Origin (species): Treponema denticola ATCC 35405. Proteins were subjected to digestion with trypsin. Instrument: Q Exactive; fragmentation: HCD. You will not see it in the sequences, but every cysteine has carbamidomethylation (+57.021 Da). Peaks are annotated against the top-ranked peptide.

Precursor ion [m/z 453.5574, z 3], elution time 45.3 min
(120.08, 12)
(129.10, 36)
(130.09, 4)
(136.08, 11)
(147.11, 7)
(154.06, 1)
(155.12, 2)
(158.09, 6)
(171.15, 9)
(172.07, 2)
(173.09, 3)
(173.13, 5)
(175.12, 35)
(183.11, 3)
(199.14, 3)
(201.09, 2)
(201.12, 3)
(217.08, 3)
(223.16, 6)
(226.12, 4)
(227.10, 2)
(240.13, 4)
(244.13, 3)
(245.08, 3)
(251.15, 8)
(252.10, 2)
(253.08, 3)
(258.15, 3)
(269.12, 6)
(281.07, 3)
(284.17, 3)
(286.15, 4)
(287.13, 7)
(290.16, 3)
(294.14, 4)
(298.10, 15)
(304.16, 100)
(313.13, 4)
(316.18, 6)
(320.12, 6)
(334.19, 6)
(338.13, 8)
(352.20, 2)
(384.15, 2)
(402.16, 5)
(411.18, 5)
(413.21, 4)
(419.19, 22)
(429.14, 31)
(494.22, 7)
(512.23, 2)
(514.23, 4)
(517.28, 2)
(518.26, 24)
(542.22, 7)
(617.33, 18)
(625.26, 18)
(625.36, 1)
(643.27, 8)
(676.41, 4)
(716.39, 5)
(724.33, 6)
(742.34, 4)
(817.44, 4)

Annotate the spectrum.
175.12 y1 +R, 304.16 y2 +E, 419.19 y3 +D, 518.26 y4 +V, 617.33 y5 +V, 716.39 y6 +V, 817.44 y7 +T, 429.14 b3 +MCH, 542.22 b4 +I, 643.27 b5 +T, 742.34 b6 +V, 158.09 y1-NH3, 286.15 y2-H2O, 287.13 y2-NH3, 402.16 y3-NH3, 625.26 b5-H2O, 313.13 b5-H2O++, 724.33 b6-H2O, 514.23 a4, 171.15 internal VV-CO, 173.13 internal TV-CO, 183.11 internal TV-H2O, 199.14 internal VV, 201.12 internal TV, 217.08 internal DE-CO, 223.16 internal HI-CO, 245.08 internal DE, 251.15 internal HI, 298.10 internal CH, 334.19 internal HIT-H2O, 352.20 internal HIT, 411.18 internal CHI

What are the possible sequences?
MCHITVVVDER
How sure: 0.99
Next best: none found

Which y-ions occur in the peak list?
y1, y2, y3, y4, y5, y6 and y7.